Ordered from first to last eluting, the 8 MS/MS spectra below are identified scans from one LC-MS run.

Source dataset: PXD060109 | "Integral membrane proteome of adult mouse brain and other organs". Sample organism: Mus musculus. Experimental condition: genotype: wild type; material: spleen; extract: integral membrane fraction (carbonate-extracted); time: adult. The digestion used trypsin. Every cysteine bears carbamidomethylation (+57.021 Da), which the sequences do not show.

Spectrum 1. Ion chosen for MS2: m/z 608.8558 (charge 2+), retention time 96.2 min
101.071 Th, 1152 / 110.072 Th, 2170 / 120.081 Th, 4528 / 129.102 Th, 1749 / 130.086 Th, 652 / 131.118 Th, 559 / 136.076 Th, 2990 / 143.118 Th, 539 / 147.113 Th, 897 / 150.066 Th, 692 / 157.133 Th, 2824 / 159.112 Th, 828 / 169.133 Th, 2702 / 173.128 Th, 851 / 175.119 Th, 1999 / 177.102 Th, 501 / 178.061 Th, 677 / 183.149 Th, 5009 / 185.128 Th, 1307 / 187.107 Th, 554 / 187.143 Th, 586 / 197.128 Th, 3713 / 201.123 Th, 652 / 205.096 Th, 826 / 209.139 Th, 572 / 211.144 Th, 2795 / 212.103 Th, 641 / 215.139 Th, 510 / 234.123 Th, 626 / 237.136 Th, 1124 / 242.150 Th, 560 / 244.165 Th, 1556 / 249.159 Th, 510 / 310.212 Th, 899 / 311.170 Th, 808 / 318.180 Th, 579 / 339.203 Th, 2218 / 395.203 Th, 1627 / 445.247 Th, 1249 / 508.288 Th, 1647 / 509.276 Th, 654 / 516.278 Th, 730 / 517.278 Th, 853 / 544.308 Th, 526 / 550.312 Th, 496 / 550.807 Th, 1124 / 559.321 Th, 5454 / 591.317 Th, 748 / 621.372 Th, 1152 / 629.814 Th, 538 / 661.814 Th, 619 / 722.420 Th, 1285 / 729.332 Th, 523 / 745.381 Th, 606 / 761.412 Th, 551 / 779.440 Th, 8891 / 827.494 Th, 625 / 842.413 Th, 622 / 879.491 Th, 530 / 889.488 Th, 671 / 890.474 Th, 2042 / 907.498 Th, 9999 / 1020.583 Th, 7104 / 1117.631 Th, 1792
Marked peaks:
- y1, 175.119
- y3, 395.203
- y4, 508.288
- y5, 621.372
- y6, 722.420
- y7, 779.440
- y8, 907.498
- y9, 1020.583
- y10, 1117.631
- y10(2+), 559.321
- b2, 197.128
- b3, 310.212
- y8-H2O, 889.488
- y8-NH3, 890.474
- y8-H2O(2+), 445.247
- y10-H2O(2+), 550.312
- y10-NH3(2+), 550.807
- a2, 169.133
- internal-PL-CO, 183.149
- internal-TL-CO, 187.143
- internal-PL, 211.144
- internal-TL, 215.139
- internal-LQ, 242.150
- internal-PLQ, 339.203
- imm. Q, 101.071
- imm. Y, 136.076
Sequence: VPLQGTLLGYR
Confidence: firm
Bonds covered: 9 of 10
Taxon: Mus musculus

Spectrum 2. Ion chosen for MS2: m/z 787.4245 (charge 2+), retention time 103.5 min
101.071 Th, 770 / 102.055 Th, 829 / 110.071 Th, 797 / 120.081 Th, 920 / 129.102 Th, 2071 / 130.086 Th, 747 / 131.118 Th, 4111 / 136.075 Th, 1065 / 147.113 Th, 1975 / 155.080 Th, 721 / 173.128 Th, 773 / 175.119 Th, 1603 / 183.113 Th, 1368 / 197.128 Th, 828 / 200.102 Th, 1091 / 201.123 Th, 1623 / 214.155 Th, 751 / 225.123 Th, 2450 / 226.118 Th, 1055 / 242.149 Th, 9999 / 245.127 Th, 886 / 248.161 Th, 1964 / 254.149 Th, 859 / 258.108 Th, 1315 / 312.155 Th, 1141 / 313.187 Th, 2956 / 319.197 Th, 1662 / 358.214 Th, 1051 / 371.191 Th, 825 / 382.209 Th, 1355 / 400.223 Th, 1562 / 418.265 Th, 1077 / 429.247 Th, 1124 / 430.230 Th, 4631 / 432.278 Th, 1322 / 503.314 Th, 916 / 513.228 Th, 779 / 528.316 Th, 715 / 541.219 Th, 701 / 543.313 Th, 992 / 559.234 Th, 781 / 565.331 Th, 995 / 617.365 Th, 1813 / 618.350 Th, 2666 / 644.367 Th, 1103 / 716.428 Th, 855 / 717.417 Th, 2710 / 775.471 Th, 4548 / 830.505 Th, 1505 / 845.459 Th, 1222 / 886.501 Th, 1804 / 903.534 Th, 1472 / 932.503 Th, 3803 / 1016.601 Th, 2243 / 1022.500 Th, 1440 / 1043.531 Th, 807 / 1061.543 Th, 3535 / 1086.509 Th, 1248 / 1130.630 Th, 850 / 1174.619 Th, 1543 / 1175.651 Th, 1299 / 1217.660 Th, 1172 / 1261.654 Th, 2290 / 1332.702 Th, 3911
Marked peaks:
- y1, 147.113
- y2, 248.161
- y3, 319.197
- y4, 432.278
- y5, 503.314
- y6, 617.365
- y7, 716.428
- y8, 845.459
- y9, 932.503
- y10, 1061.543
- y11, 1174.619
- y12, 1261.654
- y13, 1332.702
- b2, 242.149
- b3, 313.187
- b4, 400.223
- y1-H2O, 129.102
- y1-NH3, 130.086
- y10-H2O, 1043.531
- b2-NH3, 225.123
- b4-H2O, 382.209
- a2, 214.155
- internal-SL-CO, 173.128
- internal-SL-H2O, 183.113
- internal-QA, 200.102
- internal-SL, 201.123
- imm. Q, 101.071
- imm. E, 102.055
Sequence: LQASLESEVNALATK
Confidence: firm
Bonds covered: 13 of 14
Taxon: Mus musculus

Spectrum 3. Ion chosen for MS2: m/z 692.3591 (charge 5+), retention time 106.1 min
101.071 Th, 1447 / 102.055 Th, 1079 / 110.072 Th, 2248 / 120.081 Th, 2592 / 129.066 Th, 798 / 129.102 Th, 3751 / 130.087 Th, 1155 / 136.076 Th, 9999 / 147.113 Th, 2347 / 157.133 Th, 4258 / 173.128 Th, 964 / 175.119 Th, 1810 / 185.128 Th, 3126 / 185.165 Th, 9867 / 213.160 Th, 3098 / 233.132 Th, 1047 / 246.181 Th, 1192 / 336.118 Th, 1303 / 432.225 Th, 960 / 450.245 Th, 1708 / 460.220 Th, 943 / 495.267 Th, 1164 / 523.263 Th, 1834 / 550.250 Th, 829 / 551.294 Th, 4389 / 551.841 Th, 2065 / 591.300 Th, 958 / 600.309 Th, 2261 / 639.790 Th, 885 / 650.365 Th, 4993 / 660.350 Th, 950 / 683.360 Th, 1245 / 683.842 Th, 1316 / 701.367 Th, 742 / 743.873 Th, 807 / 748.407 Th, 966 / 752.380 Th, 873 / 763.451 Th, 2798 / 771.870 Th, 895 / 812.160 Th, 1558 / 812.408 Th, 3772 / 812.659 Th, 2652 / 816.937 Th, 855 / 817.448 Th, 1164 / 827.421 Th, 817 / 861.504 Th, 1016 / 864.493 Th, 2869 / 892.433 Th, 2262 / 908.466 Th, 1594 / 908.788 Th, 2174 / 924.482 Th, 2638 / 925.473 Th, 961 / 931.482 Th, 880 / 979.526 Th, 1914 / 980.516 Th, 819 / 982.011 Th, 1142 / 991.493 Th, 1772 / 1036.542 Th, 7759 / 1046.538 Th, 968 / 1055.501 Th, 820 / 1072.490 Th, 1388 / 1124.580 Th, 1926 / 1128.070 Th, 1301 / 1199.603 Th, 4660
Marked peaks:
- y1, 147.113
- y2, 246.181
- y3(2+), 173.128
- y7, 861.504
- y9(2+), 551.841
- y11(3+), 450.245
- y12(2+), 748.407
- y13(2+), 816.937
- y15(2+), 931.482
- y16(2+), 982.011
- y17(2+), 1046.538
- y18(2+), 1128.070
- y18(3+), 752.380
- y24(3+), 908.466
- b2, 213.160
- y1-H2O, 129.102
- y1-NH3, 130.087
- a2, 185.165
- imm. Q, 101.071
- imm. E, 102.055
- imm. H, 110.072
- imm. F, 120.081
- imm. Y, 136.076
Sequence: LVSGIQHPGSAGVYETTQHFMDIKEHLHVVK
Confidence: good
Bonds covered: 14 of 30
Taxon: Mus musculus

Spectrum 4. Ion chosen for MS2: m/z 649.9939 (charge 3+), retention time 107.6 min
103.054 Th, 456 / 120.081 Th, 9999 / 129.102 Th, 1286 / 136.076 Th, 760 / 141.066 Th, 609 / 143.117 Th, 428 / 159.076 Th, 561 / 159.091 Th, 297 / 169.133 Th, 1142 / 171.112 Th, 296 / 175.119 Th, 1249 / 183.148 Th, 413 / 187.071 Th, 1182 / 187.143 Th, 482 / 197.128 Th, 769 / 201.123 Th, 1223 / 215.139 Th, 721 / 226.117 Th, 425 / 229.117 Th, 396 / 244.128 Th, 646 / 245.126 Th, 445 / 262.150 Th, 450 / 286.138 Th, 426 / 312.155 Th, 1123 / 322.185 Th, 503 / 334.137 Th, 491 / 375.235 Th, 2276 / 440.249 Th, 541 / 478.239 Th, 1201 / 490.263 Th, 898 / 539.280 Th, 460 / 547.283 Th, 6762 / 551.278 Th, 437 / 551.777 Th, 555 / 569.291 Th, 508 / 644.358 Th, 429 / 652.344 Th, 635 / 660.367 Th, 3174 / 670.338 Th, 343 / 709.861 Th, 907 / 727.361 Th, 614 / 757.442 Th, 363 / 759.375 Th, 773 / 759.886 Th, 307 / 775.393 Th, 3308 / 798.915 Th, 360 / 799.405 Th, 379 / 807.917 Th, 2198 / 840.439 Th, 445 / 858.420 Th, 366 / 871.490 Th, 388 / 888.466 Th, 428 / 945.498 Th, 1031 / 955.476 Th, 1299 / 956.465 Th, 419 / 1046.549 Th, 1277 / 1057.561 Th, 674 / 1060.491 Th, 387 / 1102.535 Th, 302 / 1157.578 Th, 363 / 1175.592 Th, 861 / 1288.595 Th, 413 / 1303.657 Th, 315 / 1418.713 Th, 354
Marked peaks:
- y1, 175.119
- y2, 262.150
- y3, 375.235
- y4, 490.263
- y5, 547.283
- y6, 660.367
- y7, 775.393
- y8, 888.466
- y9, 945.498
- y10, 1046.549
- y11, 1175.592
- y12(2+), 652.344
- y13, 1418.713
- y13(2+), 709.861
- y15(2+), 807.917
- b2, 187.071
- b3, 334.137
- b10, 1060.491
- b12, 1288.595
- y2-NH3, 245.126
- y11-H2O, 1157.578
- y15-H2O(2+), 798.915
- y15-NH3(2+), 799.405
- a2, 159.076
- internal-GL-CO, 143.117
- internal-PV-CO, 169.133
- internal-GL, 171.112
- internal-PV, 197.128
- internal-LS, 201.123
- internal-LD, 229.117
- internal-DK, 244.128
- internal-GLD, 286.138
- internal-PVD, 312.155
- internal-PVDK, 440.249
- internal-PVDKE, 569.291
- internal-PVDKET, 670.338
- imm. F, 120.081
Sequence: ADFPVDKETGLDLGDLSR
Confidence: firm
Bonds covered: 15 of 17
Taxon: Mus musculus

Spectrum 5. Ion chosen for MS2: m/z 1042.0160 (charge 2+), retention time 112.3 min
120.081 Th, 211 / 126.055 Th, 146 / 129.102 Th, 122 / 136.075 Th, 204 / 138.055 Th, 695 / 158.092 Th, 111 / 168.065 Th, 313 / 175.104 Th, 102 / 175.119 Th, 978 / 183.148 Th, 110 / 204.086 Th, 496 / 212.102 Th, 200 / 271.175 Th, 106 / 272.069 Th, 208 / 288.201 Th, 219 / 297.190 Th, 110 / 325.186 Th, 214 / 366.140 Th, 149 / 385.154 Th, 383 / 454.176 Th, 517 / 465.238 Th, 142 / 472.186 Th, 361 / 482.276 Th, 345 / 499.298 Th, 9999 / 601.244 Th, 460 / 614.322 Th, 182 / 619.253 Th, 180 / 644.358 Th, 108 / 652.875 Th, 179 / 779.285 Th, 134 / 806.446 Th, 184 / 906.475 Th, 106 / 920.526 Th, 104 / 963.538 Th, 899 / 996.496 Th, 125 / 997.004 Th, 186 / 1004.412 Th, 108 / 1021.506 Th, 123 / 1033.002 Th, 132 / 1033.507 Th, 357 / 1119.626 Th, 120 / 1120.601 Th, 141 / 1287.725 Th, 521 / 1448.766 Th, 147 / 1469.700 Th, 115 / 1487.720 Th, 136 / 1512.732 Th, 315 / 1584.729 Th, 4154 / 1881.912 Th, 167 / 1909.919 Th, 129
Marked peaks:
- y1, 175.119
- y2, 288.201
- y4, 499.298
- y5, 614.322
- y12(2+), 652.875
- y16(2+), 906.475
- b2, 272.069
- b3, 385.154
- b4, 472.186
- b5, 619.253
- b6, 779.285
- b13, 1469.700
- b14, 1584.729
- y1-NH3, 158.092
- y2-NH3, 271.175
- y4-NH3, 482.276
- y8-NH3, 963.538
- y10-NH3, 1119.626
- y12-NH3, 1287.725
- y12-NH3(2+), 644.358
- b4-H2O, 454.176
- b5-H2O, 601.244
- p-H2O(2+), 1033.002
- p-NH3(2+), 1033.507
- internal-PN, 212.102
- internal-PNI, 325.186
- imm. F, 120.081
Sequence: (-17.03)-QCLSFCPAGVPIRDPNIR
Confidence: firm
Bonds covered: 9 of 17
Taxon: Mus musculus

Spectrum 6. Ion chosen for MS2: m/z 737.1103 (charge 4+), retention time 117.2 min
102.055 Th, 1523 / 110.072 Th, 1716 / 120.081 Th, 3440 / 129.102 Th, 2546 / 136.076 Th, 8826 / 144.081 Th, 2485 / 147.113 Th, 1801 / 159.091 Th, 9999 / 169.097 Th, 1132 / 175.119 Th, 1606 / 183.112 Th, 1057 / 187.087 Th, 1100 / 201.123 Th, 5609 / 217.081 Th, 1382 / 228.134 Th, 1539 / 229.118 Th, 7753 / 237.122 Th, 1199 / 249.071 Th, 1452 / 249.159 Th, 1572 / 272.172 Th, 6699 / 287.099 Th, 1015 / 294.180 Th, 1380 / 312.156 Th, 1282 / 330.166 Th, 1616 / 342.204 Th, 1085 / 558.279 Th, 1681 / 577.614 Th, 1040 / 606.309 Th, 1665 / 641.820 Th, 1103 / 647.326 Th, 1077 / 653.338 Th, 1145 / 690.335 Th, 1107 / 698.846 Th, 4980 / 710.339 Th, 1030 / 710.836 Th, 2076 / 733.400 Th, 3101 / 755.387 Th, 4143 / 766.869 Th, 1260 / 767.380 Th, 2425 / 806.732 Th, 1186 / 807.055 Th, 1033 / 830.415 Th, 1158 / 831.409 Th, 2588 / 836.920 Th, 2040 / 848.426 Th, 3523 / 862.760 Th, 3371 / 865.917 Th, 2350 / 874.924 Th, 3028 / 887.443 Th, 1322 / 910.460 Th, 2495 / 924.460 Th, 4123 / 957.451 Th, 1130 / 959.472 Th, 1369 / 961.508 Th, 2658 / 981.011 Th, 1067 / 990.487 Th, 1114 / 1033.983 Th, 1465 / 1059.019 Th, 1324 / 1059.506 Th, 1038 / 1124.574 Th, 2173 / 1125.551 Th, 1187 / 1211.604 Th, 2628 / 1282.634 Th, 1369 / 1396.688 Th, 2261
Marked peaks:
- y1, 175.119
- y2, 272.172
- y6, 733.400
- y7, 848.426
- y8, 961.508
- y9, 1124.574
- y10, 1211.604
- y10(2+), 606.309
- y11, 1282.634
- y11(2+), 641.820
- y12, 1396.688
- y12(2+), 698.846
- y13(2+), 755.387
- y14(2+), 836.920
- y15(2+), 887.443
- y17(2+), 959.472
- b2, 229.118
- b3, 342.204
- b5, 558.279
- b9, 957.451
- y7-H2O, 830.415
- y12-NH3(2+), 690.335
- a2, 201.123
- internal-SE, 217.081
- internal-IN, 228.134
- internal-NGD, 287.099
- internal-ELS-H2O, 312.156
- internal-ELS, 330.166
- imm. E, 102.055
- imm. F, 120.081
- imm. Y, 136.076
Sequence: VELSEINGDAGSTYINASYIDGFKEPR
Confidence: firm
Bonds covered: 17 of 26
Taxon: Mus musculus

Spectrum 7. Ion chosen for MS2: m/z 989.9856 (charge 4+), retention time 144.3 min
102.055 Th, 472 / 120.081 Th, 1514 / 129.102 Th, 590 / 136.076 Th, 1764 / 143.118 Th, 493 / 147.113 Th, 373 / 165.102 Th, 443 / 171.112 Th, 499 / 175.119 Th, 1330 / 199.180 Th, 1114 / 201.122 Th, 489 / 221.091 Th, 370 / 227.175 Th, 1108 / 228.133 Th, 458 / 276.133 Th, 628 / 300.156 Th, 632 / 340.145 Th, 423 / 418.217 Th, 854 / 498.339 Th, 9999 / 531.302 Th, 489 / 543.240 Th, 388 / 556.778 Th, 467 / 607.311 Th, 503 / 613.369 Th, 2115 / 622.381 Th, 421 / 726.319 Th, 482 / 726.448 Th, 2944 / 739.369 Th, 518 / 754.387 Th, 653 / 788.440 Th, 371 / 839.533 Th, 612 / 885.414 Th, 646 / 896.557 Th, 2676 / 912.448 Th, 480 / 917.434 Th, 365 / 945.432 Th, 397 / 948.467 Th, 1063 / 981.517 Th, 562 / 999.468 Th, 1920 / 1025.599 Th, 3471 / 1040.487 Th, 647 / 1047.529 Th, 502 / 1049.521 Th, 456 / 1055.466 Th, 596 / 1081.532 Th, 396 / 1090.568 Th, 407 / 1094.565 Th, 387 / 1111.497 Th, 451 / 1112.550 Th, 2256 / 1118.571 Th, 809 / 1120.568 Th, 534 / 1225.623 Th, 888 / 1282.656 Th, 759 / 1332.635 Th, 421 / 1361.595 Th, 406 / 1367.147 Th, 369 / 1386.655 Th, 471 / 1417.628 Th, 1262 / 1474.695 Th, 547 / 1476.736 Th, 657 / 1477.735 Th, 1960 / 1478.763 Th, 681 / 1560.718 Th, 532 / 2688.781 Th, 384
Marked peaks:
- y1, 175.119
- y4, 498.339
- y5, 613.369
- y6, 726.448
- y7, 839.533
- y8, 896.557
- y9, 1025.599
- b2, 171.112
- b3, 300.156
- b6, 607.311
- b7, 754.387
- b8, 885.414
- b9, 999.468
- b10, 1112.550
- b10(2+), 556.778
- b11, 1225.623
- b12, 1282.656
- y20-NH3(2+), 1081.532
- b10-H2O, 1094.565
- a2, 143.118
- internal-IL-CO, 199.180
- internal-GY, 221.091
- internal-IL, 227.175
- internal-NI, 228.133
- imm. E, 102.055
- imm. F, 120.081
- imm. Y, 136.076
Sequence: GLEVAHFMNILGYDAM(+15.99)ALGNHEFDNGVEGLIDPLLR
Confidence: good
Bonds covered: 16 of 35

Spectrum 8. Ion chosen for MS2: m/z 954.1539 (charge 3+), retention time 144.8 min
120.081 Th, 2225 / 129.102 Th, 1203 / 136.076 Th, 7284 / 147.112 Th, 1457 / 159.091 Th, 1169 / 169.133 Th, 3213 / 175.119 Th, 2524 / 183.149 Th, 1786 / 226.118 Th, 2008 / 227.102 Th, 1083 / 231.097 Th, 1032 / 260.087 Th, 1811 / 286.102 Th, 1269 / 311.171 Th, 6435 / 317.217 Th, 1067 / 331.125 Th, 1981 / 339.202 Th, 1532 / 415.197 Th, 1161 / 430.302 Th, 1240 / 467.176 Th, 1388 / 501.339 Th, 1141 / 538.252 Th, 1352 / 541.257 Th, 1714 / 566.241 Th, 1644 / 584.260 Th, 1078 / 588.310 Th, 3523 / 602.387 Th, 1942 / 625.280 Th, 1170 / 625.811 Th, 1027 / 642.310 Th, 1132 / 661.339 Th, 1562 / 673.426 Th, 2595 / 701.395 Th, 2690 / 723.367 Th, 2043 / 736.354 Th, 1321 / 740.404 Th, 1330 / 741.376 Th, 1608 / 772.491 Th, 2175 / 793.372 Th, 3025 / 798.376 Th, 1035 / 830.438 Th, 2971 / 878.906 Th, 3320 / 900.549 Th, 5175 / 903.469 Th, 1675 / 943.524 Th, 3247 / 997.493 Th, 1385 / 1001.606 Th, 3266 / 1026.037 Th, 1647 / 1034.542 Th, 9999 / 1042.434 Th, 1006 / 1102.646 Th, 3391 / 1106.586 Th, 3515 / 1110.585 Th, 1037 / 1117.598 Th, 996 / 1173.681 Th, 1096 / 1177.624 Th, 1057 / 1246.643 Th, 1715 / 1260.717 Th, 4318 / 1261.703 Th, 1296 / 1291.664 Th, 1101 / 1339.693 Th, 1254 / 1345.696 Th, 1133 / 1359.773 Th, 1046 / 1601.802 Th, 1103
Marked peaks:
- y1, 175.119
- y6, 740.404
- y7, 903.469
- y9, 1117.598
- y10, 1246.643
- y11, 1345.696
- y17(2+), 1034.542
- b4, 467.176
- b5, 566.241
- b7, 793.372
- y6-NH3, 723.367
- y17-NH3(2+), 1026.037
- a5, 538.252
- internal-PVN, 311.171
- internal-IPQ, 339.202
- imm. Y, 136.076
Sequence: (-17.03)-QEEPVNIPQLQQQVETLYHSLLDR
Confidence: good
Bonds covered: 9 of 23
Taxon: Mus musculus
Probably co-isolated: SGDAPITVQQLGTAYVSATTGAVATALGLK (3+, m/z 954.51): y1 147.112, b3 260.087, y3 317.217, b4 331.125, y4 430.302, y5 501.339, b6 541.257, y6 602.387, b7 642.310, y7 673.426, b8 741.376, y8 772.491, y10 900.549, b10 997.493, y12 1102.646, y13 1173.681, y14 1260.717, y15 1359.773